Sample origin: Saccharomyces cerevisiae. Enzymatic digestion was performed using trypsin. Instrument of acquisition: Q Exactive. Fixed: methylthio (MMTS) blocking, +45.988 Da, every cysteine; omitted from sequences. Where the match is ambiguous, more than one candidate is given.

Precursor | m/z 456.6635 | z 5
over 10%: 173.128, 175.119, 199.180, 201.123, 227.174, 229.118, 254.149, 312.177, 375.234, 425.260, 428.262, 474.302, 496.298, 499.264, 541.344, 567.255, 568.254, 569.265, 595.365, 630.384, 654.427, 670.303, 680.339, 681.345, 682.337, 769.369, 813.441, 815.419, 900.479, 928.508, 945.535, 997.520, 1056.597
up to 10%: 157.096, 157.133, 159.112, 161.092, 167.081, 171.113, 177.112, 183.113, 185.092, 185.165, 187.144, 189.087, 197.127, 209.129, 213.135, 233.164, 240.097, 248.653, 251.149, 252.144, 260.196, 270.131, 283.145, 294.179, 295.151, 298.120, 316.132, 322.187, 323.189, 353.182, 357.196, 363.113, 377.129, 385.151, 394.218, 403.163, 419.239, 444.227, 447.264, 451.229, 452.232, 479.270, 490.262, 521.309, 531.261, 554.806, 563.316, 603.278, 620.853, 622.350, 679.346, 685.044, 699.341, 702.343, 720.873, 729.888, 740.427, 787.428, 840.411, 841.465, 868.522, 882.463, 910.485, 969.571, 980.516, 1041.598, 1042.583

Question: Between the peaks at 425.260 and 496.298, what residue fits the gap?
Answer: The two peaks differ by 71.038; this matches alanine (A), residue mass 71.037.

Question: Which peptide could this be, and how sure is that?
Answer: {"ILSTLDRELLKPSMSVALHR": "99%"}

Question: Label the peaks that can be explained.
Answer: 157.10 [internal-PS-CO], 161.09 [internal-ST-CO], 167.08 [internal-PS-H2O], 171.11 [internal-VA], 173.13 [internal-LS-CO], 175.12 [y1], 183.11 [internal-LS-H2O], 185.09 [internal-PS], 189.09 [internal-ST], 199.18 [a2], 201.12 [internal-LS], 213.14 [y3^2], 227.17 [b2], 229.12 [internal-LD], 248.65 [y4^2], 251.15 [internal-LH], 295.15 [y2-NH3], 298.12 [internal-PSM-H2O], 312.18 [y2], 316.13 [internal-PSM], 322.19 [internal-ALH], 403.16 [internal-PSMS], 425.26 [y3], 428.26 [b11^3], 444.23 [internal-KPSM], 479.27 [y4-NH3], 490.26 [y9-H2O^2], 496.30 [y4], 499.26 [y9^2], 554.81 [y10-NH3^2], 563.32 [y10^2], 595.37 [y5], 622.35 [y16^3], 685.04 [y18^3], 813.44 [y7], 882.46 [y8-H2O], 900.48 [y8], 928.51 [b8], 997.52 [y9], 1041.60 [b9]

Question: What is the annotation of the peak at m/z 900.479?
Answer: At m/z 900.479 the ion is y8, which denotes the last 8 residues (SMSVALHR), charge 1+.